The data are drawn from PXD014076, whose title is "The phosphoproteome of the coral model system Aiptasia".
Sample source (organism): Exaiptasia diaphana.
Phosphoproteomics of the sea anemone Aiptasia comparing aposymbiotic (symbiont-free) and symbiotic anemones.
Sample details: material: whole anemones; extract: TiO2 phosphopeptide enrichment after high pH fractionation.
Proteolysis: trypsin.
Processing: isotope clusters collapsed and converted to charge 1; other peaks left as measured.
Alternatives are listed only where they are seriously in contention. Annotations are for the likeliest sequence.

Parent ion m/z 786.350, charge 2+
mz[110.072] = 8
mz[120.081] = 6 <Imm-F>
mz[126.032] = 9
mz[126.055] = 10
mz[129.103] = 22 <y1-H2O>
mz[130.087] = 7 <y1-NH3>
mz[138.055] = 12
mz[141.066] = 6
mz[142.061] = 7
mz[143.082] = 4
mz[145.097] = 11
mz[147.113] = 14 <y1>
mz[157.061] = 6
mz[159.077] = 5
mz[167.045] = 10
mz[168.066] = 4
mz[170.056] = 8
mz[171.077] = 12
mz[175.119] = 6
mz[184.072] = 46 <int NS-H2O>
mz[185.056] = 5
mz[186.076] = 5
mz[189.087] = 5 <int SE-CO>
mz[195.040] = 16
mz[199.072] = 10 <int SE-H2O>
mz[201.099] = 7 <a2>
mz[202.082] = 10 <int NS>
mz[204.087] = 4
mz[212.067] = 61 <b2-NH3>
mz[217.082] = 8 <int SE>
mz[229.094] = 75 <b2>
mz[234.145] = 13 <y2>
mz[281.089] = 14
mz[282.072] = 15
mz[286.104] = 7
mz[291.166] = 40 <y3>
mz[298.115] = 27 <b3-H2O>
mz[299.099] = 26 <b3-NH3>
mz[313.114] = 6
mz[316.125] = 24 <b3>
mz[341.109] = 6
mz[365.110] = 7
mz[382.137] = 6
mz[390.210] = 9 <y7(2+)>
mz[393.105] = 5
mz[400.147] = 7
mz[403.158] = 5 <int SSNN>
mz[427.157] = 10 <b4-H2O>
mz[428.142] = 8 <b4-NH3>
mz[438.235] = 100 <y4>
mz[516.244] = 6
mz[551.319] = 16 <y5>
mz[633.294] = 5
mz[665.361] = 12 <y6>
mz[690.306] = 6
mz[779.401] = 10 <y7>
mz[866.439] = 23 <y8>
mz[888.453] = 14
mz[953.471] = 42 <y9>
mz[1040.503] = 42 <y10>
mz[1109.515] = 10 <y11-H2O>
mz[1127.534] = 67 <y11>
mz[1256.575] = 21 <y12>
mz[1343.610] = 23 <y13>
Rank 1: NNSESSSSNNIFGSK
Estimated confidence: very strong
Other possibilities: none
PTMs: none
Molecular formula: C62H98N20O28
Calculated mass: 1570.6859 Da
Explained intensity: 76%
Bond coverage: 13 of 14
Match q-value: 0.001
Measured neutral mass: 1570.685 Da